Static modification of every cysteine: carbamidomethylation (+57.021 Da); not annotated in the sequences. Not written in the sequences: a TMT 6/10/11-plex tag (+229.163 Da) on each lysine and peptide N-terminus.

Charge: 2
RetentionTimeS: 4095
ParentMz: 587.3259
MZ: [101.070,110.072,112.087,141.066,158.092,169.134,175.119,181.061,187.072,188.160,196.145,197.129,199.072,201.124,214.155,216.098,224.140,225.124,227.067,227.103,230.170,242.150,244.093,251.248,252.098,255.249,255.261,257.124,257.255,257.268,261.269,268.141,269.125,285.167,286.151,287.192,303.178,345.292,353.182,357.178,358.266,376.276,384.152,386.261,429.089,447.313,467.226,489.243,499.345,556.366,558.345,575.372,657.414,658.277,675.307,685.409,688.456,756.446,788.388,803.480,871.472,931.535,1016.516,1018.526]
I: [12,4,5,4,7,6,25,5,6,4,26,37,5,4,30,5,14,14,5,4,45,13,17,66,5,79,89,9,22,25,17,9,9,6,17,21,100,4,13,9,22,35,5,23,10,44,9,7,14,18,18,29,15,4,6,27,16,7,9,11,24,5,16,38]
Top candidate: GVLGEADQR (0.99)
Mods: only the fixed ones | Molecular formula: C46[13C]4H85N14[15N]O17 | Calculated mass: 1172.6352 Da | Mass error: +1.7 ppm | Explained intensity: 34% | Order not fixed by the main ion series: none
Ion assignments: 175.119 y1 | 303.178 y2 | 489.243 y4 | 675.307 y6 | 788.388 y7 | 287.192 b1 | 386.261 b2 | 499.345 b3 | 556.366 b4 | 685.409 b5 | 756.446 b6 | 871.472 b7 | 158.092 y1-NH3 | 285.167 y2-H2O | 286.151 y2-NH3 | 658.277 y6-NH3 | 358.266 a2 | 657.414 a5 | 101.070 imm. Q | 112.087 imm. R-NH3 | 230.170 tag ion

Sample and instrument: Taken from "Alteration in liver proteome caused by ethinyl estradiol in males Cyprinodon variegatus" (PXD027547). The sample material stems from Cyprinodon variegatus. Recorded for this sample: run type: fraction series; material: liver; sex: male; TMT mix: 5 ethinyl estradiol 100 ng/L pools and 5 solvent control (DMSO) pools; time: 7 days exposure. Proteins were digested with trypsin. The mass spectrometer was LTQ Orbitrap Elite.